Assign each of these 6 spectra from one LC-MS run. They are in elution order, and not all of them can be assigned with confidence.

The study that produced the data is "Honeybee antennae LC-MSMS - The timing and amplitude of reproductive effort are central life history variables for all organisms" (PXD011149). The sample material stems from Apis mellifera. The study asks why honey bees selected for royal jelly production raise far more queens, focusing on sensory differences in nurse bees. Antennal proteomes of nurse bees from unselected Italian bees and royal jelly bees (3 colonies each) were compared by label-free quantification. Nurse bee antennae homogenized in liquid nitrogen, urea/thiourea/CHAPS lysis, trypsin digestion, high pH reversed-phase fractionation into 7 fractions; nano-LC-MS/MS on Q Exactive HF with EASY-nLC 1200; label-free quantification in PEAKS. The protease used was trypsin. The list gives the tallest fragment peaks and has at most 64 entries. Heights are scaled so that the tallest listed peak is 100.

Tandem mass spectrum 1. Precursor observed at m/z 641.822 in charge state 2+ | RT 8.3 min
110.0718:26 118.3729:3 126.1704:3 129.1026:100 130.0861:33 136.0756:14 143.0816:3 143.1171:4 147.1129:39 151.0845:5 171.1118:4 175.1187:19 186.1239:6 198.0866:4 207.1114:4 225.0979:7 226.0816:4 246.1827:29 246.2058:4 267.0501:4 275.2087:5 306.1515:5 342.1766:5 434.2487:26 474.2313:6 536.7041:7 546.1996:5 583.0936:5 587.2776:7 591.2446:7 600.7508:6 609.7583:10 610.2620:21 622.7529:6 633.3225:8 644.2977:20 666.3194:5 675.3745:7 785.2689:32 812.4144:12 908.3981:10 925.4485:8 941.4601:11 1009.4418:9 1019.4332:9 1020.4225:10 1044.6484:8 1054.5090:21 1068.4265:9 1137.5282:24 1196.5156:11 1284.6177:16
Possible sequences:
1. QNVEHAKDDVK (highly likely, 85%)
Mods: none; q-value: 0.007; Order taken from the database: Q1-V3, A6-D9
Peak assignments:
- Imm-H, 110.0718
- y1-18, 129.1026
- y1-17, 130.0861
- y1, 147.1129
- b2-18, 225.0979
- b2-17, 226.0816
- y2, 246.1827
- b3, 342.1766
- b5-17, 591.2446
- y6, 675.3745
- y7, 812.4144
- y8, 941.4601
- b9-17, 1020.4225

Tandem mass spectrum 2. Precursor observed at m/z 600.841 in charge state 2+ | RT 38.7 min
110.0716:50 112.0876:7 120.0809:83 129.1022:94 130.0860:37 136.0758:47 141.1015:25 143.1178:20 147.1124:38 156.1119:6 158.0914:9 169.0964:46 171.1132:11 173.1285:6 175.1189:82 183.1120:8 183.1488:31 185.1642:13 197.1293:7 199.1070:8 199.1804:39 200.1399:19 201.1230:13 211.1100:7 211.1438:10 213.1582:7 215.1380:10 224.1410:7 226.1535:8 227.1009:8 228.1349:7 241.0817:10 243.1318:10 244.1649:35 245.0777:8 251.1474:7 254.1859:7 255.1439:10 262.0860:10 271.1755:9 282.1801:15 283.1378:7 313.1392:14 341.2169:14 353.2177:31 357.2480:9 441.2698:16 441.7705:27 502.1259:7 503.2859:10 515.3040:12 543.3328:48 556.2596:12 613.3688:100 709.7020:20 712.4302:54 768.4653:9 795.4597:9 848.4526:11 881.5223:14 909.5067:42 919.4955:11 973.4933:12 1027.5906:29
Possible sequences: no confident match

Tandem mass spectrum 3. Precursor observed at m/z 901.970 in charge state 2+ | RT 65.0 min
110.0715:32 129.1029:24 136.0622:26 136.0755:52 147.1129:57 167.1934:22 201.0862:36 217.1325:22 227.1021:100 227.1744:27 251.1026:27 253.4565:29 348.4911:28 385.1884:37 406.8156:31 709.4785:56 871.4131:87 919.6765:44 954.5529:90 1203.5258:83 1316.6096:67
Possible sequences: unknown

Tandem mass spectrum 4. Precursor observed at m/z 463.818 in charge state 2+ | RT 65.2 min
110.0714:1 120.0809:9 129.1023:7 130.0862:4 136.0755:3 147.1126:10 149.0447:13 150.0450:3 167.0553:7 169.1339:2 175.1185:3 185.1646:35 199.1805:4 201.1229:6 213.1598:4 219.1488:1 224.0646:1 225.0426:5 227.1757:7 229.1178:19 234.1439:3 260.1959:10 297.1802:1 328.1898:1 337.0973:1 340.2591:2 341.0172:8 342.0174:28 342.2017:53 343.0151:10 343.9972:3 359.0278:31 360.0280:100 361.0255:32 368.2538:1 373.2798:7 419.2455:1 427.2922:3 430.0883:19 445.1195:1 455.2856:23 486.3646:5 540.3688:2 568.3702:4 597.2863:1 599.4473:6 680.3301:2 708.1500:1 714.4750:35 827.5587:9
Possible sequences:
1. VIDLLLIK (almost certain, 99%)
Mods: none; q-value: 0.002; Order taken from the database: none
Peak assignments:
- y1-18, 129.1023
- y1-17, 130.0862
- y1, 147.1126
- a2, 185.1646
- b2, 213.1598
- y2, 260.1959
- b3, 328.1898
- int(LLL), 340.2591
- int(IDL), 342.2017
- y3, 373.2798
- int(IDLL), 455.2856
- y4, 486.3646
- y5, 599.4473
- y6, 714.4750
- y7, 827.5587

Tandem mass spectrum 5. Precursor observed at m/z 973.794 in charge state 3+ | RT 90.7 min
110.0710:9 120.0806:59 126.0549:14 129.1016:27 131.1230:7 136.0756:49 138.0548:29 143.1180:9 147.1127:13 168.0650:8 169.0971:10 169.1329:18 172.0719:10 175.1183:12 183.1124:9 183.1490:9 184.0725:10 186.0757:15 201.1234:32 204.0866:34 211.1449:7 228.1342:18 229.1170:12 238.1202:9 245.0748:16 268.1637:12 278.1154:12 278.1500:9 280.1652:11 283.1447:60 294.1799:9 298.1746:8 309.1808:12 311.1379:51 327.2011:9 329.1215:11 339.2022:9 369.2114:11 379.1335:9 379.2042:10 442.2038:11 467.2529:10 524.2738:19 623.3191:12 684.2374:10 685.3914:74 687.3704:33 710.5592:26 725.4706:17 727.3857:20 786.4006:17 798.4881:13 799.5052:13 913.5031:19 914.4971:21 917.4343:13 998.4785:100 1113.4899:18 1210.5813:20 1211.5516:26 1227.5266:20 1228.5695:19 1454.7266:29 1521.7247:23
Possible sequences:
1. YFIEDEPISNSLNGINDPDYVETFK (highly likely, 90%)
Mods: none; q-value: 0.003; Order taken from the database: Y1-F2, I3-D17, P18-D19, Y20-V21, E22-T23
Peak assignments:
- Imm-F, 120.0806
- y1-18, 129.1016
- Imm-Y, 136.0756
- y1, 147.1127
- int(PIS-18), 280.1652
- a2, 283.1447
- y2, 294.1799
- int(PIS), 298.1746
- b2, 311.1379
- y4, 524.2738
- y6, 786.4006
- y8, 998.4785

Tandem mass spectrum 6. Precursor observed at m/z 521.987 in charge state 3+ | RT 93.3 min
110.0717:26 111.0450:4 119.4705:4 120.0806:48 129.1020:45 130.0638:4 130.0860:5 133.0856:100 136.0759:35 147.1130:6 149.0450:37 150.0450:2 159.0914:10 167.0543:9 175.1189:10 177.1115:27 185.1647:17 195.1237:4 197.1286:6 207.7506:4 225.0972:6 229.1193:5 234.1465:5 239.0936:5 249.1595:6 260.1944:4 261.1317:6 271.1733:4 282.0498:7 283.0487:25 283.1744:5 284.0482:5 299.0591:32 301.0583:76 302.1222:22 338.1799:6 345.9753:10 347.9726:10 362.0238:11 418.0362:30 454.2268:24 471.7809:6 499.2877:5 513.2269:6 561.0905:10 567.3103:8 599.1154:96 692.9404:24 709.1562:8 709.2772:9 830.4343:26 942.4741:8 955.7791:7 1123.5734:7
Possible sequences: none found